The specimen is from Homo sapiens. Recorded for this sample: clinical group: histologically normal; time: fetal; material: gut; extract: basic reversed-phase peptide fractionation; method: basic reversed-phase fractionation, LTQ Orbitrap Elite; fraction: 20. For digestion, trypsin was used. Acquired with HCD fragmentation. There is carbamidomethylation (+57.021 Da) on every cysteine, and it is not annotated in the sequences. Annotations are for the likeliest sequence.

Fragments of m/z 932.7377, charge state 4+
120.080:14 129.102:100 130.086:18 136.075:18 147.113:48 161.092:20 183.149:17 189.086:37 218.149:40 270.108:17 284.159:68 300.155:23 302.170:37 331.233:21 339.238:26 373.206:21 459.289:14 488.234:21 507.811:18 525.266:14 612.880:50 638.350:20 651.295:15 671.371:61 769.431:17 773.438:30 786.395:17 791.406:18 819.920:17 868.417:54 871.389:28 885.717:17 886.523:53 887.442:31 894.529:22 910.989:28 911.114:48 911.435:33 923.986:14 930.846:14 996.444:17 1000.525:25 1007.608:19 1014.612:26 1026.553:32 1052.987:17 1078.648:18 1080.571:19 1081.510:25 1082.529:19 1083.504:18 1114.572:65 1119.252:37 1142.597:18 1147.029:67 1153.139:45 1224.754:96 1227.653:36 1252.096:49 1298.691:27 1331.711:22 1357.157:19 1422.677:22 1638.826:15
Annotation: y1 147.113, y2 218.149, y3 331.233, y7 773.438, y8 886.523, y9 1014.612, y9^2+ 507.811, y11 1224.754, y11^2+ 612.880, y21^2+ 1153.139, y24^2+ 1331.711, y25^3+ 930.846, y29^3+ 1080.571, y31^3+ 1142.597, b2 189.086, b3 302.170, b4 373.206, b5 488.234, b6 651.295, b13 1422.677, b21^2+ 1147.029, b23^2+ 1252.096, b25^2+ 1357.157, y1-H2O 129.102, y1-NH3 130.086, b3-H2O 284.159, a2 161.092, int. LAD 300.155, int. PLK 339.238, Y immonium 136.075
Suggested sequence: STLADYSAQKDLEPESDRSAQPLPLKIEELALAK picked at isotope +1 (90%)
Modifications: none
Formula: C163H268N42O57
Bonds covered: 16 of 33
Protein: Apoptotic chromatin condensation inducer in the nucleus (ACIN1, Q9UKV3)
Taxon: Homo sapiens
Observed mass: 3726.922 Da (M+1 peak)
Order not fixed by the main ion series: S1-T2, S7-Q9, D11-E13, P14-Q21, P22-L23, P24-L25, E28-A31